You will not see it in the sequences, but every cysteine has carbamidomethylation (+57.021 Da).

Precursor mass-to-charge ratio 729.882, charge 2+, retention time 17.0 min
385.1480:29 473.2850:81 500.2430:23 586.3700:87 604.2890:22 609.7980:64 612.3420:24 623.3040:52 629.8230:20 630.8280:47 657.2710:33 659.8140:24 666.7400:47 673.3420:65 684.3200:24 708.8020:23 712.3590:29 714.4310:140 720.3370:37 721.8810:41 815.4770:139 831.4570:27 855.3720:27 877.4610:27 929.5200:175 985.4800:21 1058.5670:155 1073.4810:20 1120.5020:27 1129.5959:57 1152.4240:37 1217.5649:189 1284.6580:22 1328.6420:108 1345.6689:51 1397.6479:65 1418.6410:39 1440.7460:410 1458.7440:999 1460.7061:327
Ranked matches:
1. ISEAENTQIQGLR | firm, 99%
Monoisotopic mass: 1457.7474 Da; Intensity explained: 29%; Backbone bonds with an ion: 10 of 12; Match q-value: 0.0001; Residues whose order the peaks leave open: Q10-L12
Matched peaks: 473.2850 [y4+] | 586.3700 [y5+] | 629.8230 [y11++] | 673.3420 [y12++] | 714.4310 [y6+] | 815.4770 [y7+] | 855.3720 [b8-H2O+] | 929.5200 [y8+] | 1058.5670 [y9+] | 1129.5959 [y10+] | 1284.6580 [b12+] | 1328.6420 [y12-NH3+] | 1345.6689 [y12+]

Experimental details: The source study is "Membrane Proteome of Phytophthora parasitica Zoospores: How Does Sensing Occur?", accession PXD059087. Taxon: Phytophthora nicotianae. Sample details: material: zoospore flagella membrane fraction; time: zoospore stage; medium: V8 liquid medium, then 2% water agar for 7 days, zoospores released in water; extract: membrane-enriched (Mem-PER), SDS-PAGE gel band in-gel tryptic digest. The enzyme used for digestion was trypsin. MS instrument: timsTOF Pro.